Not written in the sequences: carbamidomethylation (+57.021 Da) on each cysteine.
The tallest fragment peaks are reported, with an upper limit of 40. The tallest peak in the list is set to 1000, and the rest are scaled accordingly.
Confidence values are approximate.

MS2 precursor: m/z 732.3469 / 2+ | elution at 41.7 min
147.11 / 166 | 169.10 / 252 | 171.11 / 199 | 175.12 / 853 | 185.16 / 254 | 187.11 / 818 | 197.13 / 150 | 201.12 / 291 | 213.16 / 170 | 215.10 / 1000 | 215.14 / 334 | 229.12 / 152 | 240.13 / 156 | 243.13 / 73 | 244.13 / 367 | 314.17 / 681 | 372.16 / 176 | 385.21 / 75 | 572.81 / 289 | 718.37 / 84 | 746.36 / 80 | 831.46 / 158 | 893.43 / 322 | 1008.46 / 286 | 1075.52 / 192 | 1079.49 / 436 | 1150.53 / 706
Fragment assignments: 147.11 y1 | 171.11 internal-VA | 187.11 a2 | 201.12 internal-EV-CO | 215.10 b2 | 229.12 internal-EV | 244.13 y2-H2O | 314.17 b3 | 385.21 b4 | 746.36 y7 | 893.43 y8 | 1008.46 y9 | 1079.49 y10 | 1150.53 y11
Peptide candidates:
1) DVVAADFGQEVADK (confidence 90%)
Formula: C63H98N16O24
Calculated monoisotopic mass: 1462.6940 Da
Share of listed intensity explained: 64%
Cleavages seen: 7 of 13
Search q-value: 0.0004

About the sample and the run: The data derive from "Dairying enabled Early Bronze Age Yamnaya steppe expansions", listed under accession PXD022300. Ancient dental calculus from individuals of the western Eurasian steppe, from the Eneolithic to the Late Bronze Age, was analysed by shotgun palaeoproteomics. The aim was to detect dietary milk proteins and their animal source, and to test whether dairying began at the start of the Early Bronze Age. Each run is one individual's calculus extract. The sample: organism: Homo sapiens; material: dental calculus (ancient). Proteolysis: trypsin. Measurements were performed with Q Exactive HF as the instrument.